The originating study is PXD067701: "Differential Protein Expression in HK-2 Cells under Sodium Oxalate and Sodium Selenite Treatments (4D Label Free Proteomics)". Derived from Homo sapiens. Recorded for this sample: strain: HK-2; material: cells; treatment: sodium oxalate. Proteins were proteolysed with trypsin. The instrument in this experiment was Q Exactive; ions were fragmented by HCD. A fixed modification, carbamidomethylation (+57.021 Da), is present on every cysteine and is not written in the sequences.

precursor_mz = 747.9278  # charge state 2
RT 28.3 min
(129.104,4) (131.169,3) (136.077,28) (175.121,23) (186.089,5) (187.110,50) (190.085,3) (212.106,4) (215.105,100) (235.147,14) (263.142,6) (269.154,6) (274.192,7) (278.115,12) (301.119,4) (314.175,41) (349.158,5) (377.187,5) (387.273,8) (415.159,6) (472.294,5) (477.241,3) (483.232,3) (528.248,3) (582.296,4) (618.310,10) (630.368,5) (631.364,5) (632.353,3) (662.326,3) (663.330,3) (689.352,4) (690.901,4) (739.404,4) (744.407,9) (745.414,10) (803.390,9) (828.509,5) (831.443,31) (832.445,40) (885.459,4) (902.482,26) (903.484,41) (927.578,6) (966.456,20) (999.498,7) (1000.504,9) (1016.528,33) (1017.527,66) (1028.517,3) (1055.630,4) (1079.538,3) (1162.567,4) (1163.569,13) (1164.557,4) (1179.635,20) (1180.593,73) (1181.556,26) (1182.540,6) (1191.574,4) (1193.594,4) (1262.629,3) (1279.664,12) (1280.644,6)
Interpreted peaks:
mz,ion
175.121,y1 +R
472.294,y4 +PSI
828.509,y7 +EVK
927.578,y8 +V
1055.630,y9 +Q
690.901,y12 2+ +PDL
212.106,b2 +NP
739.404,precursor-NH3 2+
Proposed peptide: NPDLQVEVKPSIR (prob. 0.60)
Neutral mass: 1493.841 Da